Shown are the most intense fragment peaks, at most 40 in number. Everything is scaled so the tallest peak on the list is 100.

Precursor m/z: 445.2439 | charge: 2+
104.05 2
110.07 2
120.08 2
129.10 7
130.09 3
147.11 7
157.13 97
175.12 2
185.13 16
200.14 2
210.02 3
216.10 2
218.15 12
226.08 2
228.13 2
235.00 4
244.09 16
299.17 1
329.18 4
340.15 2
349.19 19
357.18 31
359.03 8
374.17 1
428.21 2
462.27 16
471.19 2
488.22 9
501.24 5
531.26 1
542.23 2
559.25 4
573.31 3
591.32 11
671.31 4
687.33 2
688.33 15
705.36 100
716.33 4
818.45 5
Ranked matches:
* AINELMAK (99%)
PTMs: none; Elemental formula: C38H68N10O12S; Precursor error: -0.7 ppm; Bond coverage: 7 of 7; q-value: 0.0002; Measured neutral mass: 888.473 Da
Matched peaks: 104.05: imm. M | 129.10: y1-H2O | 130.09: y1-NH3 | 147.11: y1 | 157.13: a2 | 185.13: b2 | 200.14: y2-H2O | 216.10: int(NE-CO) | 218.15: y2 | 226.08: int(NE-H2O) | 228.13: int(IN) | 244.09: int(NE) | 299.17: b3 | 349.19: y3 | 357.18: int(INE) | 374.17: int(ELM) | 428.21: b4 | 462.27: y4 | 488.22: int(NELM) | 573.31: y5-H2O | 591.32: y5 | 688.33: y6-NH3 | 705.36: y6 | 818.45: y7

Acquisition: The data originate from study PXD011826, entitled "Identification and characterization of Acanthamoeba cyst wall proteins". The biological material was derived from Acanthamoeba castellanii str. Neff. Proteomic identification of cyst wall proteins of Acanthamoeba castellanii from purified mature cyst walls. Biological replicates were digested in solution or in gel with trypsin or chymotrypsin and analysed by LC-MS/MS to identify lectin families. Peptides were generated by digestion with trypsin.